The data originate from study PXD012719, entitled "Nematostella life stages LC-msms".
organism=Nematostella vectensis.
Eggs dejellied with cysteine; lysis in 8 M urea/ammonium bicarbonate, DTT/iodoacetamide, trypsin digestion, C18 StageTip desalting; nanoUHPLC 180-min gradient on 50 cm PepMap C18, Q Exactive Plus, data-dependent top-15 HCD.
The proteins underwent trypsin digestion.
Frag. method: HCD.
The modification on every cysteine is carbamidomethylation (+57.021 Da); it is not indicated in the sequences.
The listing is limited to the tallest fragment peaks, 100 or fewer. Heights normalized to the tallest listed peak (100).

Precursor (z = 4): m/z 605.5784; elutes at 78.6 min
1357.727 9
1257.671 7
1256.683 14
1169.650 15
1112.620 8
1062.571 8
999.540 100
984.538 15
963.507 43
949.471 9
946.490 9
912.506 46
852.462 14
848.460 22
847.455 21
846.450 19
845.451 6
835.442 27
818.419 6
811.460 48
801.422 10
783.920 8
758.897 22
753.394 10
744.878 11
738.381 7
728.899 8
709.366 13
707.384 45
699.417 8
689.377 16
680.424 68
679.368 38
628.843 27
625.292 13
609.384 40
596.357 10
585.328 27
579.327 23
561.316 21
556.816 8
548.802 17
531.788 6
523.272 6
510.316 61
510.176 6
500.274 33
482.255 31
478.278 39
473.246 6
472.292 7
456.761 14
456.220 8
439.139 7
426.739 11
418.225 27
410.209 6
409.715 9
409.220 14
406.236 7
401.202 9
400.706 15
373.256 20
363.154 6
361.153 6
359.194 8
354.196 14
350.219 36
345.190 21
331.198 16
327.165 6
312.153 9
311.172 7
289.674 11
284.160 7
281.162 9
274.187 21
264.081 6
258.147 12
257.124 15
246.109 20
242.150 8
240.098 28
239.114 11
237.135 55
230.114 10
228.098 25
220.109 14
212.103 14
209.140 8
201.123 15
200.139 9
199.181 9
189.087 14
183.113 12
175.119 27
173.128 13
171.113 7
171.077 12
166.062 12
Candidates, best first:
  VHLQTQQQVTSGLSTMAVHVVR (prob. 99%)
Modifications: none
Precursor mass error: +1.8 ppm
Matched intensity: 73%
Protein match: Mitochondrial dicarboxylate carrier (NEMVEDRAFT_v1g189804, A7SH35)
Position in protein: 45-66
Taxon: Nematostella vectensis
Measured neutral mass: 2418.284 Da
Ions assigned:
999.540 y9
680.424 y6
510.316 y4
237.135 b2
811.460 y7
912.506 y8
707.384 b6
963.507 b8
609.384 y5
478.278 b4
679.368 y13++
350.219 b3
500.274 y9++
482.255 b8++
835.442 b7
418.225 b7++
628.843 y12++
175.119 y1
585.328 y11++
228.098 internal TSG-H2O
579.327 b5
561.316 b5-H2O
345.190 b6-H2O++
274.187 y2
246.109 internal TSG
373.256 y3
689.377 b6-H2O
201.123 internal VT
1169.650 y11
257.124 internal QQ
1256.683 y12
212.103 internal QT-H2O
189.087 internal TS
409.220 b7-H2O++
354.196 b6++
456.761 y8++
173.128 internal VT-CO
171.077 internal TS-H2O
183.113 internal VT-H2O
258.147 internal SGL
230.114 internal QT
409.715 b7-NH3++
1357.727 y13
281.162 b5-H2O++
556.816 y10++
359.194 internal TSGL
728.899 y14++
1112.620 y10
242.150 internal LQ
1062.571 b9
783.920 y15-H2O++
209.140 a2
406.236 y7++
171.113 internal GL
818.419 b7-NH3
473.246 b8-H2O++
523.272 b9-NH3++
531.788 b9++